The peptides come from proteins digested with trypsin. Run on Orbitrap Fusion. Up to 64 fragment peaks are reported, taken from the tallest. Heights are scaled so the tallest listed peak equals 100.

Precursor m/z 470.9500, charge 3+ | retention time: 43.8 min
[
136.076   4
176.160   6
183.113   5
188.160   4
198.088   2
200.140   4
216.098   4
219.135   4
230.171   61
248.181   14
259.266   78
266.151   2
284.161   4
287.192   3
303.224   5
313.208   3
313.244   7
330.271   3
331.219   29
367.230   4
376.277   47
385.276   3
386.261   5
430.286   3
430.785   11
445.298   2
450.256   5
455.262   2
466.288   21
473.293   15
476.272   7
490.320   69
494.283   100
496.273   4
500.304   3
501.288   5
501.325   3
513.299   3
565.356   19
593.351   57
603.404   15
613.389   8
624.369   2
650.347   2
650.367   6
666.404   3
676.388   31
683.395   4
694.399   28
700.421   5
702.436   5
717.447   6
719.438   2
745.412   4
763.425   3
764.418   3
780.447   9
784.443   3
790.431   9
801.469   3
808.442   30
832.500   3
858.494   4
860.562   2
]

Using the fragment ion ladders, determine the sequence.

The precursor at m/z 470.9500, charge 3+, has a neutral mass of 1409.828 Da.

y ions, from the C-terminus, starting at water plus a proton (19.018):
y1 376.277: +357.259 = K(+229.16)
y2 490.320: +114.043 = N
y3 603.404: +113.084 = L/I
y4 717.447: +114.043 = N
From the final y ion to the whole peptide (MH+): 693.39 = a gap (residues unknown)

From the N-terminus, the b series, with one proton (1.007) as its origin:
b1 331.219: +330.212 = T with the terminal +229.16
b2 494.283: +163.064 = Y
b3 593.351: +99.068 = V
b4 694.399: +101.048 = T
b5 808.442: +114.043 = N
Mass difference, last b ion to MH+ minus H2O: 584.38 = a gap (residues unknown)

The peptide in the match is [TMT6plex]-TYVTNLNK[TMT6plex], at 1409.828 Da by calculation. Caveat: nothing in these steps tells L from I.

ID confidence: 99%
What each peak is:
immonium Y 136.076
internal TN-H2O 198.088
internal TN 216.098
tag ion 230.171
a1 303.224
b1 331.219
y1 376.277
a2 466.288
y2-NH3 473.293
b2-H2O 476.272
y2 490.320
b2 494.283
a3 565.356
b3 593.351
y3 603.404
a4 666.404
b4-H2O 676.388
b4 694.399
y4-NH3 700.421
y4 717.447
a5 780.447
b5-H2O 790.431
y5-NH3 801.469
b5 808.442